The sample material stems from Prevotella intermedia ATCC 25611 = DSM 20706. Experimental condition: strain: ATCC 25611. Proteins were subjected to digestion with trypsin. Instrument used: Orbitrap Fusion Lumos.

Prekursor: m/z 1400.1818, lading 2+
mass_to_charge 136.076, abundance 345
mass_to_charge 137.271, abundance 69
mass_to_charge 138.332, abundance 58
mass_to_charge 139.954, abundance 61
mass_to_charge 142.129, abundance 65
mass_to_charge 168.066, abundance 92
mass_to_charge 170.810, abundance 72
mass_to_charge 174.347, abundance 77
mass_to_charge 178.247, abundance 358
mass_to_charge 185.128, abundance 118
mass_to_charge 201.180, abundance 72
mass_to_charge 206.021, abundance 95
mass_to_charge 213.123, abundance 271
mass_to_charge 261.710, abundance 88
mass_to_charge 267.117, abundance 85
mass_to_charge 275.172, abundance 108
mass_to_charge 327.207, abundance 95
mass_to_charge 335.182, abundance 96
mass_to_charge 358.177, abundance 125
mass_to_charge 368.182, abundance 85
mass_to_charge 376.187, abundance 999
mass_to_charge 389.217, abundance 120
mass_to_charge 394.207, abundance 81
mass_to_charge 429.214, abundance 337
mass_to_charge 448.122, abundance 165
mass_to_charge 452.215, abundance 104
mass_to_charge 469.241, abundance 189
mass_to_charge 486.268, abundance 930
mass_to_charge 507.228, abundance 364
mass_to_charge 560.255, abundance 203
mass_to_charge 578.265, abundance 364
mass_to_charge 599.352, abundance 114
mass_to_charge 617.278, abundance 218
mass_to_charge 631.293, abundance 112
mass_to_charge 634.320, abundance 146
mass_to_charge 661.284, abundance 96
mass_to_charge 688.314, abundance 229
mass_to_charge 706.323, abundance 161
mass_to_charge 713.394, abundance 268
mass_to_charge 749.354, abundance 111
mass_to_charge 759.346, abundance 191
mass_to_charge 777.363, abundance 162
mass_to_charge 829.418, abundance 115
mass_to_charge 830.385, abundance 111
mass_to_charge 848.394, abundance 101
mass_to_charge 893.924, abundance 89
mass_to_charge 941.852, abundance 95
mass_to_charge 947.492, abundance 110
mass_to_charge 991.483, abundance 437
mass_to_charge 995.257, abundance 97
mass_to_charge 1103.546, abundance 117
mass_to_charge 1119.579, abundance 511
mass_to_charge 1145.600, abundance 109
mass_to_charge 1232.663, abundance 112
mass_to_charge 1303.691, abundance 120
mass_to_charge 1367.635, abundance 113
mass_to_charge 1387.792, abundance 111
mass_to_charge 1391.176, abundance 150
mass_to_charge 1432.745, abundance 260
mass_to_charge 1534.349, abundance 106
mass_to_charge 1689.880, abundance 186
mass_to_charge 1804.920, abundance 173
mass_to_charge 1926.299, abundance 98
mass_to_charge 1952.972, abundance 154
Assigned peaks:
  136.076 imm(Y)
  185.128 a2
  213.123 b2
  275.172 y2
  358.177 b3-H2O
  376.187 b3
  389.217 y3
  469.241 y4-NH3
  486.268 y4
  507.228 b4
  560.255 b5-H2O
  578.265 b5
  599.352 y5
  631.293 b6-H2O
  688.314 b7-H2O
  706.323 b7
  713.394 y6
  759.346 b8-H2O
  777.363 b8
  830.385 b9-H2O
  848.394 b9
  991.483 y8
  1119.579 y9
  1232.663 y10
  1303.691 y11
  1367.635 b14
  1391.176 parent-H2O++
  1432.745 y12
  1689.880 y15
  1804.920 y16
Sequence: (+42.01)-GLYMAAGAAFDSGIEAIKYDNLPNQK (90%)
Modified residues: acetylation on the N-terminus
Intensity explained: 66%
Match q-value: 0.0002
Measured neutral mass: 2798.349 Da
Residues whose order the peaks leave open: G1-L2, A6-G7, S12-I14, Y19-D20, Q25-K26